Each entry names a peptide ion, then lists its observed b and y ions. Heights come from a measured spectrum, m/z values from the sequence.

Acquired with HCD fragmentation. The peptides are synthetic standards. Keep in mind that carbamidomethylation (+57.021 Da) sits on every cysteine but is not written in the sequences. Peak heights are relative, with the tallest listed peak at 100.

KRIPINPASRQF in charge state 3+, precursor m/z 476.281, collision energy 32
705.368 / 100% [y6]; 537.278 / 37% [y4]; 608.315 / 34% [y5]; 353.188 / 29% [y6 2+]; 608.424 / 27% [b5]; 722.467 / 25% [b6];
819.411 / 15% [y7]; 304.716 / 6% [b5 2+]; 166.086 / 5% [y1]; 248.174 / 5% [b4 2+]; 398.287 / 5% [b3]; 285.203 / 4% [b2];
361.737 / 4% [b6 2+]; 410.264 / 4% [b7 2+]; 410.209 / 1% [y7 2+]

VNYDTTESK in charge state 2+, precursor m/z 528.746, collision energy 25
843.373 / 100% [y7]; 214.119 / 66% [b2]; 680.310 / 36% [y6]; 957.416 / 36% [y8]; 565.283 / 22% [y5]; 479.212 / 10% [y8 2+];
234.145 / 8% [y2]; 377.182 / 5% [b3]; 464.235 / 5% [y4]; 147.113 / 3% [y1]; 363.187 / 3% [y3]; 422.190 / 3% [y7 2+]

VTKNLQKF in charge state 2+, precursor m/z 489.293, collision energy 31
439.758 / 100% [y7 2+]; 294.181 / 98% [y2]; 649.367 / 83% [y5]; 878.509 / 83% [y7]; 777.462 / 80% [y6]; 166.086 / 61% [y1];
201.123 / 59% [b2]; 422.240 / 40% [y3]; 535.324 / 36% [y4]; 684.404 / 27% [b6]; 389.235 / 26% [y6 2+]

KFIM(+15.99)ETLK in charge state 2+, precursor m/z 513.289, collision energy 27
897.475 / 100% [y7]; 750.407 / 71% [y6]; 147.113 / 57% [y1]; 637.323 / 29% [y5]; 879.464 / 29% [b7]; 276.171 / 14% [b2]

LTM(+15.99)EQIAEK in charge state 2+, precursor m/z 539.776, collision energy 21
864.413 / 100% [y7]; 483.234 / 97% [y8 2+]; 432.710 / 60% [y7 2+]; 215.139 / 57% [b2]; 717.378 / 37% [y6]; 347.193 / 27% [y3];
965.461 / 24% [y8]; 147.113 / 17% [y1]; 276.155 / 14% [y2]; 588.335 / 14% [y5]; 732.360 / 14% [b6]; 460.277 / 12% [y4];
932.439 / 10% [b8]; 491.217 / 9% [b4]; 619.276 / 8% [b5]; 362.174 / 7% [b3]; 803.397 / 7% [b7]

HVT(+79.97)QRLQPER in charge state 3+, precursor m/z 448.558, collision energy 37
175.119 / 100% [y1]; 237.135 / 96% [b2]; 401.214 / 64% [y3]; 463.762 / 47% [y7 2+]; 642.357 / 39% [y5]; 529.273 / 21% [y4];
399.733 / 9% [y6 2+]; 304.162 / 5% [y2]; 351.658 / 5% [b5 2+]

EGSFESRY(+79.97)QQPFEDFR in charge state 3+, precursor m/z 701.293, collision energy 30
810.378 / 100% [y6]; 322.187 / 40% [y2]; 405.693 / 36% [y6 2+]; 776.833 / 30% [y11 2+]; 841.354 / 15% [y12 2+]; 914.888 / 14% [y13 2+];
566.257 / 12% [y4]; 713.325 / 11% [y5]; 768.811 / 11% [b12 2+]; 958.404 / 10% [y14 2+]; 646.751 / 6% [b10 2+]; 833.333 / 6% [b13 2+];
938.437 / 6% [y7]; 437.214 / 5% [y3]; 733.317 / 5% [y10 2+]; 986.915 / 5% [y15 2+]; 1164.436 / 5% [b9]; 1292.494 / 5% [b10];
187.071 / 4% [b2]; 274.103 / 4% [b3]; 582.721 / 4% [b9 2+]; 175.119 / 3% [y1]; 793.348 / 3% [b7]; 518.692 / 2% [b8 2+];
695.277 / 2% [b11 2+]; 1036.377 / 2% [b8]

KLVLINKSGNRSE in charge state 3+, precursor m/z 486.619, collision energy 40
649.290 / 100% [y6]; 562.258 / 47% [y5]; 891.428 / 41% [y8]; 777.385 / 25% [y7]; 148.060 / 22% [y1]; 1004.512 / 15% [y9];
454.339 / 13% [b4]; 446.218 / 11% [y8 2+]; 559.302 / 10% [y10 2+]; 502.760 / 8% [y9 2+]; 1117.596 / 8% [y10]; 242.186 / 6% [b2];
341.255 / 6% [b3]; 389.196 / 6% [y7 2+]; 608.836 / 6% [y11 2+]; 505.237 / 5% [y4]; 567.423 / 4% [b5]; 665.378 / 4% [y12 2+];
235.092 / 3% [y2]; 391.194 / 3% [y3]

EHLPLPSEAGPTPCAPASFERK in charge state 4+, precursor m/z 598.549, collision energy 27
581.787 / 100% [y10 2+]; 709.348 / 54% [y13 2+]; 590.330 / 52% [b5]; 680.838 / 50% [y12 2+]; 744.867 / 35% [y14 2+]; 834.447 / 23% [y7];
454.227 / 22% [y12 3+]; 380.193 / 21% [b3]; 903.457 / 15% [b8]; 1162.567 / 13% [y10]; 417.727 / 11% [y7 2+]; 632.311 / 10% [y11 2+];
852.904 / 10% [y16 2+]; 452.232 / 9% [b8 2+]; 487.751 / 9% [b9 2+]; 601.289 / 9% [y17 3+]; 267.109 / 8% [b2]; 905.484 / 8% [y8];
516.261 / 7% [b10 2+]; 388.194 / 6% [y10 3+]; 774.414 / 6% [b7]; 1031.516 / 6% [b10]; 473.235 / 5% [y13 3+]; 809.388 / 5% [y15 2+];
974.494 / 5% [b9]; 344.195 / 4% [b6 2+]; 477.246 / 4% [b4]; 666.357 / 4% [y5]; 737.394 / 3% [y6]; 901.431 / 3% [y17 2+];
147.113 / 2% [y1]; 303.214 / 2% [y2]; 387.711 / 2% [b7 2+]; 453.246 / 2% [y8 2+]; 533.261 / 2% [y9 2+]; 671.335 / 2% [y19 3+];
687.382 / 2% [b6]; 1065.515 / 2% [y9]; 496.914 / 1% [y14 3+]; 579.325 / 1% [y4]; 1263.615 / 1% [y11]